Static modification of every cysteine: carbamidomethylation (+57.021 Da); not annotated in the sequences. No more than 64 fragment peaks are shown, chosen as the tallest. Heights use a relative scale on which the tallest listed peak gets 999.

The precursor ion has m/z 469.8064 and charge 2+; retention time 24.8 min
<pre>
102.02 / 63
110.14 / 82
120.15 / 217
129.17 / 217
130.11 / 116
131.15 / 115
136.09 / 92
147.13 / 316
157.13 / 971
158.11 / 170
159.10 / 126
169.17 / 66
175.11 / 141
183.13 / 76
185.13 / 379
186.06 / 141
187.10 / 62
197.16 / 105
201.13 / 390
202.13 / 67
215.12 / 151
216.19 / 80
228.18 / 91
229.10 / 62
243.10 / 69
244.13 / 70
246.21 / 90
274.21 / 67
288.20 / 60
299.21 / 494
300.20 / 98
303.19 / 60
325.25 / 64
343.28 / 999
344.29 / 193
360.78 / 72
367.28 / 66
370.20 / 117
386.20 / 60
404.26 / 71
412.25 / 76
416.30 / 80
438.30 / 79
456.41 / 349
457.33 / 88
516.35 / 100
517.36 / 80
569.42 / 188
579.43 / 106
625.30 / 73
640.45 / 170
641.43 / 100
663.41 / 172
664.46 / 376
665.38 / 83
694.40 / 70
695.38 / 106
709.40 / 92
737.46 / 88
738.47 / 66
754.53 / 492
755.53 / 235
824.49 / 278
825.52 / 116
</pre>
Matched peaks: y1 +K = 147.13, y2 +V = 246.21, y3 +P = 343.28, y4 +I = 456.41, y5 +I = 569.42, y6 +A = 640.45, y7 +N = 754.53, b2 +AL = 185.13, b3 +N = 299.21, b4 +A = 370.20, y1-18 = 129.17, y2-18 = 228.18, y3-18 = 325.25, y4-18 = 438.30, y7-17 = 737.46, b6-17 = 579.43, a2 = 157.13, y4 13C = 457.33, y7 13C = 755.53
Call: ALNAIIPVK, 0.99
Modifications: none; Error: +2.3 ppm; Bond coverage: 7 of 8; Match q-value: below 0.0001; Protein: Hydroxypyruvate reductase (Nmar_1111, A9A4M9); Protein's organism: Nitrosopumilus maritimus; Observed mass: 937.598 Da; Stretches of unproven order: A1-L2

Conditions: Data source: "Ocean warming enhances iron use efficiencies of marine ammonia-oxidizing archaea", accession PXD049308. The sample was prepared from Nitrosopumilus maritimus SCM1. Sample details: strain: SCM1; material: whole cells; medium: trace metal clean medium with 1 mM ammonia. Protease for the digest: trypsin. Mass spectrometer: Orbitrap Fusion. Low-resolution MS/MS; allow 0.5 m/z on fragment masses.